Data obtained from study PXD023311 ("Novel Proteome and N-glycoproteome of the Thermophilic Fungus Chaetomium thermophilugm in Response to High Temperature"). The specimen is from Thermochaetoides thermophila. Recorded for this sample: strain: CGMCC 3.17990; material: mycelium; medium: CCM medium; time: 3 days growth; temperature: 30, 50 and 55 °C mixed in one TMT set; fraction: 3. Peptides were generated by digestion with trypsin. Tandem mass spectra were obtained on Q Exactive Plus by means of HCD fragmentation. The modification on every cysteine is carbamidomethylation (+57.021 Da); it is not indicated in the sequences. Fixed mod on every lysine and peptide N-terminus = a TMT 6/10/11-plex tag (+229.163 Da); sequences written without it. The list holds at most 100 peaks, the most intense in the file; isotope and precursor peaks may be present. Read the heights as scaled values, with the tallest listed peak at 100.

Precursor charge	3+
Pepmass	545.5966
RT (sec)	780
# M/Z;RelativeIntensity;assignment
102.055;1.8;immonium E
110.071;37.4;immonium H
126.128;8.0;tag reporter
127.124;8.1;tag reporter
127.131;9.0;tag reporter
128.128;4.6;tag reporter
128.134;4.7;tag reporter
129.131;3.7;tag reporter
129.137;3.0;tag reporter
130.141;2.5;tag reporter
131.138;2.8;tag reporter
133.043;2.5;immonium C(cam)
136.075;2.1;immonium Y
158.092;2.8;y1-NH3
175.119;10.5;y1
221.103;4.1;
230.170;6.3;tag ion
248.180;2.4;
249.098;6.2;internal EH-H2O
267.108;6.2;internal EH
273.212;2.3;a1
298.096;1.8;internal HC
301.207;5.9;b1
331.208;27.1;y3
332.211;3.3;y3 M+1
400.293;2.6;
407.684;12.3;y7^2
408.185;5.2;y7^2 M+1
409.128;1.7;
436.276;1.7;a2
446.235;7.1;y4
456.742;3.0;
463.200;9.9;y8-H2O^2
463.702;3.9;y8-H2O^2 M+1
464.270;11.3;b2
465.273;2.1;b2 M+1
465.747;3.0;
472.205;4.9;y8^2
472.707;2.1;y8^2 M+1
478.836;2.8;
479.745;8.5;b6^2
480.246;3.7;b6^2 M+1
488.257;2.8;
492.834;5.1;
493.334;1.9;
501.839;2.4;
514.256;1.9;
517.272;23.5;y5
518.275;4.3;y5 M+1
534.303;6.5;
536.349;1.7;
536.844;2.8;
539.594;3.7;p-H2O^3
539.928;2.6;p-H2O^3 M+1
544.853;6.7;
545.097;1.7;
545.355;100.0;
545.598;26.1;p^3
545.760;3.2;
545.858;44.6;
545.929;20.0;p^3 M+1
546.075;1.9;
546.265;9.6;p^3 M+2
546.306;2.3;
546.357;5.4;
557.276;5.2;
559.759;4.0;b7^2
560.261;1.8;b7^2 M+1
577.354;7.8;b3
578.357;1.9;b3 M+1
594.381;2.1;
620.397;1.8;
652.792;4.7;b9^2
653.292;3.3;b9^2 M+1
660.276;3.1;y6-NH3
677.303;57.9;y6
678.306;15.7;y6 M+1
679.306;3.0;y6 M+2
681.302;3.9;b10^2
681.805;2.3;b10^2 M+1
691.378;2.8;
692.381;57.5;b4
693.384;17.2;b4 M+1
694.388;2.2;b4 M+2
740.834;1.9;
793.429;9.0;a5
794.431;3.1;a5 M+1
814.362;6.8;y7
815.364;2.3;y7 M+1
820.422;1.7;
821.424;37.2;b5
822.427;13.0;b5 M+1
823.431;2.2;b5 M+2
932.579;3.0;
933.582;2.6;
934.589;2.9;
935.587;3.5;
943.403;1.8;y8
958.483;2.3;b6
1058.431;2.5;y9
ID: AYLDEHCADGVR (prob. 99%)
Modified residues: only the fixed ones
Elemental formula: C66[13C]4H108N19[15N]O23S
Calculated mass: 1633.7721 Da
Precursor mass error: -2.6 ppm
Share of listed intensity explained: 71%
Backbone bonds with an ion: 11 of 11
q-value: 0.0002
Measured neutral mass: 1633.768 Da